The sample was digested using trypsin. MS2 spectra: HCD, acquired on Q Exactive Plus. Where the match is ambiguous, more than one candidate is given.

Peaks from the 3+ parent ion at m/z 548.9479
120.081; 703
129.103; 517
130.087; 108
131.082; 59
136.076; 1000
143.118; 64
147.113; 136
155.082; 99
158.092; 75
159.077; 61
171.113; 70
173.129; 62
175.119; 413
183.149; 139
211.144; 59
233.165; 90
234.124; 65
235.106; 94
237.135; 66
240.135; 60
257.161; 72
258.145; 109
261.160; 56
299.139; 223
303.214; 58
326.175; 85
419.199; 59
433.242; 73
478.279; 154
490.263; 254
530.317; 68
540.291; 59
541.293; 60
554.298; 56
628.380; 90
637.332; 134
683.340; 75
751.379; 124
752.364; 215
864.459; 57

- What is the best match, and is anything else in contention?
  YYKVEPLDFGGTQK
Estimated confidence: firm
Competing matches: none found

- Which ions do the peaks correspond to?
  [(147.113, "y1"), (433.242, "y4"), (490.263, "y5"), (637.332, "y6"), (752.364, "y7"), (554.298, "b4"), (683.340, "b5"), (129.103, "y1-H2O"), (130.087, "y1-NH3"), (257.161, "y2-H2O"), (258.145, "y2-NH3"), (299.139, "a2"), (131.082, "internal-GT-CO"), (159.077, "internal-GT"), (183.149, "internal-PL-CO"), (211.144, "internal-PL"), (120.081, "Imm-F"), (136.076, "Imm-Y")]

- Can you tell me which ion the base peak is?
  m/z 136.076 = Imm-Y; the immonium ion of tyrosine.